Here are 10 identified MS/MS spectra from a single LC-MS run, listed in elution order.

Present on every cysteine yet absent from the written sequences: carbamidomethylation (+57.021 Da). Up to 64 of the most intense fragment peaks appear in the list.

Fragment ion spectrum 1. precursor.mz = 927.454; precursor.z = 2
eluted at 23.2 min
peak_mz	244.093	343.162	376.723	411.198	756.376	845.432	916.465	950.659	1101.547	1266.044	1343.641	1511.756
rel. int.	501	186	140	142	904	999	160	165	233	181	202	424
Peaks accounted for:
| m/z | ion |
|---|---|
| 845.432 | y9 |
| 916.465 | y10 +A |
| 1101.547 | y13 +GGA |
| 1343.641 | y16 +GGQ |
| 1511.756 | y18 +PA |
| 756.376 | y18 2+ |
| 244.093 | b2 +QD |
| 343.162 | b3 +V |
| 411.198 | internal-PAGGQ |
Likeliest peptide: QDVPAGGQGGAAPATSEAAAK [90%]
Molecular formula: C76H124N24O30
Species: Phaeocystis antarctica

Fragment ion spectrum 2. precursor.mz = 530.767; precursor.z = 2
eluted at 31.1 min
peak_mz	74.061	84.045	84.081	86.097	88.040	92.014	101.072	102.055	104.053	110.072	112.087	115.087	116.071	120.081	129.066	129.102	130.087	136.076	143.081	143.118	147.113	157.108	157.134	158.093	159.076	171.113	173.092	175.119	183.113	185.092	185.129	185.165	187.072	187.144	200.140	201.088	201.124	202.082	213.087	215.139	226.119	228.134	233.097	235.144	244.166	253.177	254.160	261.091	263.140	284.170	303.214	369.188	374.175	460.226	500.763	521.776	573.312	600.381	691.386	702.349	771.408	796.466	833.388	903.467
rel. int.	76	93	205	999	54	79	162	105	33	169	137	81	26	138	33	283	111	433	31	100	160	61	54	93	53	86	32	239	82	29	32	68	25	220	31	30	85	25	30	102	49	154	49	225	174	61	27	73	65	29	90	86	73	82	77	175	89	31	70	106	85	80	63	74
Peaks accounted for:
| m/z | ion |
|---|---|
| 175.119 | y1 +R |
| 460.226 | y4 +NNG |
| 573.312 | y5 +I |
| 702.349 | y6 +E |
| 833.388 | y7 +M |
| 228.134 | b2 +LN |
| 157.108 | y1-H2O |
| 158.093 | y1-NH3 |
| 200.140 | a2 |
| 374.175 | internal-MEI |
| 84.045 | Imm-E-H2O |
| 86.097 | Imm-L/I |
| 102.055 | Imm-E |
| 104.053 | Imm-M |
| 112.087 | Imm-R-NH3 |
Likeliest peptide: LNMEINNGR [99%]
Molecular formula: C42H73N15O15S
Species: Phaeocystis antarctica

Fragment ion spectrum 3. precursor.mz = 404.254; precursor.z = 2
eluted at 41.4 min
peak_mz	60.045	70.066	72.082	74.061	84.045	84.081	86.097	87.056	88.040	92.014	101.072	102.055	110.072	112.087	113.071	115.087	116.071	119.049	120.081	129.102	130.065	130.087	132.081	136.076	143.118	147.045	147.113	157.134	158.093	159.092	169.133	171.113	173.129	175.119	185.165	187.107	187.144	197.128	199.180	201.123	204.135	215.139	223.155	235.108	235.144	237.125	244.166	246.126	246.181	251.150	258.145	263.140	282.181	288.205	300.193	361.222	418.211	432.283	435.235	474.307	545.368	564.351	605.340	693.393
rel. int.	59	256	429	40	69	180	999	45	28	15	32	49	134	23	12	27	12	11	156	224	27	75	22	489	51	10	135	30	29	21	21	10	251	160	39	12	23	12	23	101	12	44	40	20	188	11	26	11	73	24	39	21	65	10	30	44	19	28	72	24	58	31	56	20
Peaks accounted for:
| m/z | ion |
|---|---|
| 147.113 | y1 +K |
| 246.181 | y2 +V |
| 432.283 | y4 +SV |
| 545.368 | y5 +L |
| 263.140 | b2 +YV |
| 129.102 | y1-H2O |
| 130.087 | y1-NH3 |
| 235.144 | a2 |
| 173.129 | internal-LS-CO |
| 187.107 | internal-SV |
| 201.123 | internal-LS |
| 282.181 | internal-VLS-H2O |
| 300.193 | internal-VLS |
| 60.045 | Imm-S |
| 72.082 | Imm-V |
| 84.081 | Imm-K-NH3 |
| 86.097 | Imm-L/I |
| 136.076 | Imm-Y |
Likeliest peptide: YVLSVVK [95%]
Molecular formula: C39H66N8O10
Species: Phaeocystis antarctica

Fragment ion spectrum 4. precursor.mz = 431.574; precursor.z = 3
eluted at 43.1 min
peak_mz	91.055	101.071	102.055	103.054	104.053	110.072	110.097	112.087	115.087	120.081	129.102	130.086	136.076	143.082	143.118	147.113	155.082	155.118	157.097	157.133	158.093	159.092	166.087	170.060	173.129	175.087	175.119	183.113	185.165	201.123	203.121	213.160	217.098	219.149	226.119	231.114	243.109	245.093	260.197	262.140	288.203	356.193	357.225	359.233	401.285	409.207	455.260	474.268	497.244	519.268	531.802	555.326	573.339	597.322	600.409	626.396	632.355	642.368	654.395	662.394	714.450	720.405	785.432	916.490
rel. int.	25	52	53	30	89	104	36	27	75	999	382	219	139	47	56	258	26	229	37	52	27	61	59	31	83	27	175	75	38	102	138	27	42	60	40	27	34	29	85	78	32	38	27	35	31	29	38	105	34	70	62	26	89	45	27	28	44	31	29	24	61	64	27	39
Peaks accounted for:
| m/z | ion |
|---|---|
| 147.113 | y1 +K |
| 262.140 | y2 +D |
| 409.207 | y3 +F |
| 531.802 | y9 2+ |
| 597.322 | y10 2+ +M |
| 231.114 | b2 +VM |
| 785.432 | b7 |
| 129.102 | y1-H2O |
| 130.086 | y1-NH3 |
| 203.121 | a2 |
| 357.225 | internal-TVR |
| 104.053 | Imm-M |
| 112.087 | Imm-R-NH3 |
| 120.081 | Imm-F |
Likeliest peptide: VMTVRPTVFDK [99%]
Molecular formula: C58H97N15O16S
Species: Phaeocystis antarctica

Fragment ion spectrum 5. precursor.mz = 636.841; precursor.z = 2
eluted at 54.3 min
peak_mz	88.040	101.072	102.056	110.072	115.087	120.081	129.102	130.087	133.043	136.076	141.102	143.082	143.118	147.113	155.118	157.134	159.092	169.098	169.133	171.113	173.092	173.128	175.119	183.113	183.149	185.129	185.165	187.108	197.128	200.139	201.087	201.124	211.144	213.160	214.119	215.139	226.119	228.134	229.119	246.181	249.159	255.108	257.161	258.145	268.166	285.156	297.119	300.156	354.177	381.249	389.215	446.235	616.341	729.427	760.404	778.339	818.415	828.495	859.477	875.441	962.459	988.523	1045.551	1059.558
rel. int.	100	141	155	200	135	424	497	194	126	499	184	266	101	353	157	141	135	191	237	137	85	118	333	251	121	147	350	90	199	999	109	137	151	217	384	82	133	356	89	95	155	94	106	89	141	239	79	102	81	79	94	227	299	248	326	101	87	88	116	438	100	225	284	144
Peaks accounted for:
| m/z | ion |
|---|---|
| 147.113 | y1 +K |
| 389.215 | y4 +GGQ |
| 446.235 | y5 +G |
| 616.341 | y7 +GI |
| 729.427 | y8 +L |
| 828.495 | y9 +V |
| 988.523 | y10 +C |
| 1045.551 | y11 +G |
| 228.134 | b2 +NI |
| 285.156 | b3 +G |
| 129.102 | y1-H2O |
| 130.087 | y1-NH3 |
| 258.145 | y2-NH3 |
| 200.139 | a2 |
| 257.161 | a3 |
| 101.072 | Imm-Q |
| 133.043 | Imm-C(cam) |
Likeliest peptide: NIGCVLGIGGGQK [99%]
Molecular formula: C53H93N17O17S
Species: Phaeocystis antarctica

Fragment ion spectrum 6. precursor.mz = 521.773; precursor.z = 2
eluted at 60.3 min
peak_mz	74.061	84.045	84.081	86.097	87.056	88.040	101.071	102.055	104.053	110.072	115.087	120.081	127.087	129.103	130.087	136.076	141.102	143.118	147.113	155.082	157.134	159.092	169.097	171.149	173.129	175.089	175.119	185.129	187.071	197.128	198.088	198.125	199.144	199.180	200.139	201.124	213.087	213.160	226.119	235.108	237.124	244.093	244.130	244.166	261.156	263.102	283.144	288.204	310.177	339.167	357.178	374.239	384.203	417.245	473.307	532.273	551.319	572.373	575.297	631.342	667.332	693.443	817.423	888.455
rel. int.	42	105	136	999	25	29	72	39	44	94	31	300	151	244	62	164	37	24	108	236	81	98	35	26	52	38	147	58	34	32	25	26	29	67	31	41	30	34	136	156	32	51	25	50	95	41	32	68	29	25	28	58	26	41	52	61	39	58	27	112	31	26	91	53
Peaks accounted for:
| m/z | ion |
|---|---|
| 175.119 | y1 +R |
| 288.204 | y2 +L |
| 417.245 | y3 +E |
| 532.273 | y4 +D |
| 631.342 | y5 +V |
| 817.423 | y6 +W |
| 888.455 | y7 +A |
| 155.082 | b2 +GP |
| 226.119 | b3 +A |
| 127.087 | a2 |
| 198.125 | a3 |
| 141.102 | internal-PA-CO |
| 169.097 | internal-PA |
| 84.045 | Imm-E-H2O |
| 86.097 | Imm-L/I |
| 88.040 | Imm-D |
| 102.055 | Imm-E |
| 159.092 | Imm-W |
Likeliest peptide: GPAWVDELR [99%]
Molecular formula: C47H71N13O14
Species: Phaeocystis antarctica

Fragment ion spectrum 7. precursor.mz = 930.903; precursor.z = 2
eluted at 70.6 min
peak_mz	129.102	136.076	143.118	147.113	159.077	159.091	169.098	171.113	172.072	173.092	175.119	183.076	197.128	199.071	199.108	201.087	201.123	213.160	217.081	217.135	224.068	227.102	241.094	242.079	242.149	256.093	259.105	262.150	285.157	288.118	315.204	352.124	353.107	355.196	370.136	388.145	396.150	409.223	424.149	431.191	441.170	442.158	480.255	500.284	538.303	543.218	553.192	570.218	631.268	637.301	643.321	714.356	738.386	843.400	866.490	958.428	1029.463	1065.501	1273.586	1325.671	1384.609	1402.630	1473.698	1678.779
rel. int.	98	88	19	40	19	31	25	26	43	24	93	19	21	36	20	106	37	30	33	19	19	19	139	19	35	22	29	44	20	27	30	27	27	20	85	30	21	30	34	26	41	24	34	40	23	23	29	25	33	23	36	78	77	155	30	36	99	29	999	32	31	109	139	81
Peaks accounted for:
| m/z | ion |
|---|---|
| 175.119 | y1 +R |
| 262.150 | y2 +S |
| 409.223 | y3 +F |
| 480.255 | y4 +A |
| 643.321 | y5 +Y |
| 714.356 | y6 +A |
| 843.400 | y7 +E |
| 958.428 | y8 +D |
| 1029.463 | y9 +A |
| 1273.586 | y11 +PF |
| 637.301 | y11 2+ |
| 1402.630 | y12 +E |
| 172.072 | b2 +NG |
| 259.105 | b3 +S |
| 388.145 | b4 +E |
| 1384.609 | y12-H2O |
| 241.094 | b3-H2O |
| 242.079 | b3-NH3 |
| 370.136 | b4-H2O |
| 441.170 | b5-H2O |
| 442.158 | b5-NH3 |
| 570.218 | b6-H2O |
| 173.092 | internal-EA-CO |
| 183.076 | internal-EA-H2O |
| 199.071 | internal-SE-H2O |
| 199.108 | internal-EP-CO |
| 201.087 | internal-EA |
| 217.081 | internal-SE |
| 227.102 | internal-EP |
| 288.118 | internal-SEA |
| 431.191 | internal-PFAD |
| 136.076 | Imm-Y |
Likeliest peptide: NGSEAEPFADEAYAFSR [99%]
Molecular formula: C81H113N21O30

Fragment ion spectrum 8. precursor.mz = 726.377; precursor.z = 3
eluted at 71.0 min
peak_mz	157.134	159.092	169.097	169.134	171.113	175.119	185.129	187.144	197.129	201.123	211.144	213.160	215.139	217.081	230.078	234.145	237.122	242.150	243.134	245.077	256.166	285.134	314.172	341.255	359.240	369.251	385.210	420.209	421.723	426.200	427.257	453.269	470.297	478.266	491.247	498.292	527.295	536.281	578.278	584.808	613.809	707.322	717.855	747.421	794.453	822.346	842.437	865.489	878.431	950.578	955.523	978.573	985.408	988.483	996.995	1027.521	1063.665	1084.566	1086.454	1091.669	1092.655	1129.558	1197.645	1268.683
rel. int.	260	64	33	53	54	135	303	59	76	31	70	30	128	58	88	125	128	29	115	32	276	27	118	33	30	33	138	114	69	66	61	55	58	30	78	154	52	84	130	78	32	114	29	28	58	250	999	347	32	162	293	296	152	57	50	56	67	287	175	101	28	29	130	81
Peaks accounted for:
| m/z | ion |
|---|---|
| 234.145 | y2 +SK |
| 420.209 | y4 +GE |
| 491.247 | y5 +A |
| 578.278 | y6 +S |
| 707.322 | y7 +E |
| 822.346 | y8 +D |
| 985.408 | y9 +Y |
| 1086.454 | y10 +T |
| 996.995 | y19 2+ |
| 185.129 | b2 +AI |
| 256.166 | b3 +A |
| 527.295 | b5 +DR |
| 865.489 | b9 |
| 978.573 | b10 +L |
| 237.122 | y5-H2O 2+ |
| 988.483 | y19-NH3 2+ |
| 157.134 | a2 |
| 950.578 | a10 |
| 171.113 | internal-GL |
| 187.144 | internal-LT-CO |
| 197.129 | internal-LT-H2O |
| 211.144 | internal-PI |
| 215.139 | internal-LT |
| 217.081 | internal-ES |
| 242.150 | internal-IAG |
| 245.077 | internal-DE |
Likeliest peptide: AIADRPIAGLLTYDESAGESK [98%]
Molecular formula: C94H153N25O34

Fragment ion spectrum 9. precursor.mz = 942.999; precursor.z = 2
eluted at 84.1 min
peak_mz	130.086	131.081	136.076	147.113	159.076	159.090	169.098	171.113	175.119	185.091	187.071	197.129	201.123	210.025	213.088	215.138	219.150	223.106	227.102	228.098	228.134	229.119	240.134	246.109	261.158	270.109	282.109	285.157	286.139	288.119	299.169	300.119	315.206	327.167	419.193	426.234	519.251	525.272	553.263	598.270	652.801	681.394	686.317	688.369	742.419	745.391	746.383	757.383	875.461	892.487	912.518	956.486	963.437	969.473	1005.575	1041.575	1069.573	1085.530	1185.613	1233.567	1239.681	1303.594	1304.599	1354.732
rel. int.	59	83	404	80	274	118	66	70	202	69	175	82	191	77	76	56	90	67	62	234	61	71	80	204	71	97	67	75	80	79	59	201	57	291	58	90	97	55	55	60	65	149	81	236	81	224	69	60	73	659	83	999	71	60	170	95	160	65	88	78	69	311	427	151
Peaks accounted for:
| m/z | ion |
|---|---|
| 147.113 | y1 +K |
| 688.369 | y6 |
| 745.391 | y7 +G |
| 956.486 | y9 +PN |
| 1069.573 | y10 +I |
| 1239.681 | y12 +GL |
| 419.193 | b4 |
| 130.086 | y1-NH3 |
| 681.394 | y7-CH4SO |
| 892.487 | y9-CH4SO |
| 1005.575 | y10-CH4SO |
| 686.317 | b7-NH3 |
| 219.150 | a2 |
| 285.157 | internal-GLN |
| 286.139 | internal-DGL |
Likeliest peptide: FVDGLNGLIPNGPPSM[Oxidation]IK [90%]
Molecular formula: C85H137N21O25S
Species: Phaeocystis antarctica

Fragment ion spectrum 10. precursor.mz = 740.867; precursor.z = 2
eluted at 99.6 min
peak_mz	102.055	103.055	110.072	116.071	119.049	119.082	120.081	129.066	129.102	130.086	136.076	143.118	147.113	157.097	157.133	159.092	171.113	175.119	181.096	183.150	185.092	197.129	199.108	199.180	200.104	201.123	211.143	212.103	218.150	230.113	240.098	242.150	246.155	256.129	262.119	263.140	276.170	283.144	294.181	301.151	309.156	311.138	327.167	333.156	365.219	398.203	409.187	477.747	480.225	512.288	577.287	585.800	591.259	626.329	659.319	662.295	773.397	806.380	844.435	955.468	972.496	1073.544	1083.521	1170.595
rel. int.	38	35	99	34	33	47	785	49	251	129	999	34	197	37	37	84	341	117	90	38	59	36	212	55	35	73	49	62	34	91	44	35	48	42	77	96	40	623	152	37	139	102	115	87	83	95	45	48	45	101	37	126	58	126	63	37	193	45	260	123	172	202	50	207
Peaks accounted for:
| m/z | ion |
|---|---|
| 147.113 | y1 +K |
| 294.181 | y2 +F |
| 365.219 | y3 +A |
| 512.288 | y4 +F |
| 626.329 | y5 +N |
| 773.397 | y6 +F |
| 844.435 | y7 +A |
| 972.496 | y8 +Q |
| 1073.544 | y9 +T |
| 1170.595 | y10 +P |
| 585.800 | y10 2+ |
| 311.138 | b2 +YF |
| 129.102 | y1-H2O |
| 130.086 | y1-NH3 |
| 276.170 | y2-H2O |
| 955.468 | y8-NH3 |
| 577.287 | y10-NH3 2+ |
| 283.144 | a2 |
| 171.113 | internal-PT-CO |
| 181.096 | internal-PT-H2O |
| 199.108 | internal-PT |
| 200.104 | internal-QA |
| 212.103 | internal-TQ-H2O |
| 230.113 | internal-TQ |
| 262.119 | internal-FN |
| 301.151 | internal-TQA |
| 309.156 | internal-PTQ-H2O |
| 327.167 | internal-PTQ |
| 333.156 | internal-AFN |
| 398.203 | internal-PTQA |
| 409.187 | internal-FNF |
| 480.225 | internal-AFNF |
| 659.319 | internal-PTQAFN |
| 120.081 | Imm-F |
| 136.076 | Imm-Y |
Likeliest peptide: YFPTQAFNFAFK [99%]
Molecular formula: C75H97N15O17
Species: Phaeocystis antarctica

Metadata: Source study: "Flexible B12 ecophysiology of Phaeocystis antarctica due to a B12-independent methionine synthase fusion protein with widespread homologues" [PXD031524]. Source organism: Phaeocystis antarctica. Cleavage enzyme: trypsin. Mass spectrometer: Q Exactive.